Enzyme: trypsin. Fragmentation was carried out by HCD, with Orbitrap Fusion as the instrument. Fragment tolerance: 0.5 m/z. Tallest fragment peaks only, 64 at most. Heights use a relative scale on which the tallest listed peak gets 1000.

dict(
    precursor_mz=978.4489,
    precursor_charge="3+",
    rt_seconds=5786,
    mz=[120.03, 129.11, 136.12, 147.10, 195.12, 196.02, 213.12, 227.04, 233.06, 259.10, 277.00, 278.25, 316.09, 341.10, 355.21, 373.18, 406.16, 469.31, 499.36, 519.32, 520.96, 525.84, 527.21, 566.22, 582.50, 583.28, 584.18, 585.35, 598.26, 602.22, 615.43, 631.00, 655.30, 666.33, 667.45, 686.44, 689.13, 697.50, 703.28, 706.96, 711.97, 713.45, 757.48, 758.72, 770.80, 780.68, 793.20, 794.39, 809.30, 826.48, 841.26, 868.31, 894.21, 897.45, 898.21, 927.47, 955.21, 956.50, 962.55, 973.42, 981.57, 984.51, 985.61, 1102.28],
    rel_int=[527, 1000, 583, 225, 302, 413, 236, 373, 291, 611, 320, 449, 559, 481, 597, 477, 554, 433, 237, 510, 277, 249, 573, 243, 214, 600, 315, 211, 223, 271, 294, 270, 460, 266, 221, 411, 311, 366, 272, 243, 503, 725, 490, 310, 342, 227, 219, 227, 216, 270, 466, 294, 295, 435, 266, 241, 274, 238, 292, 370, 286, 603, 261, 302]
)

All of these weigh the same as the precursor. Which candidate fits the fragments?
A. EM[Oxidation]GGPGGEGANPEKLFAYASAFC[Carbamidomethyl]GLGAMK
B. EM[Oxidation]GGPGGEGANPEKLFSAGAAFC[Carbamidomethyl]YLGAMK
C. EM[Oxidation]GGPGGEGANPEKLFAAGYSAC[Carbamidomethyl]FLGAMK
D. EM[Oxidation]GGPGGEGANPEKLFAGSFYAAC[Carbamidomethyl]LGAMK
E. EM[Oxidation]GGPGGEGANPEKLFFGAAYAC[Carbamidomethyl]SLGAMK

C, which is EM[Oxidation]GGPGGEGANPEKLFAAGYSAC[Carbamidomethyl]FLGAMK. Matched b and y ions: 11 for A, 11 for B, 15 for C, 12 for D and 10 for E.

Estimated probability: 99%
Marked peaks: 129.11 [y1-H2O]; 259.10 [b2-H2O]; 984.51 [y9]; 136.12 [Imm-Y]; 527.21 [b6-H2O]; 316.09 [b3-H2O]; 406.16 [y4]; 120.03 [Imm-F]; 519.32 [y5]; 373.18 [b4-H2O]; 278.25 [y2]; 897.45 [y8]; 973.42 [b11]; 277.00 [b2]; 1102.28 [y21 2+]; 894.21 [b19 2+]; 868.31 [y16 2+]; 703.28 [a8]; 602.22 [b7]; 826.48 [y7]; 666.33 [y6]; 985.61 [y9 isotope]; 794.39 [b16 2+]; 147.10 [y1]; 809.30 [y7-NH3]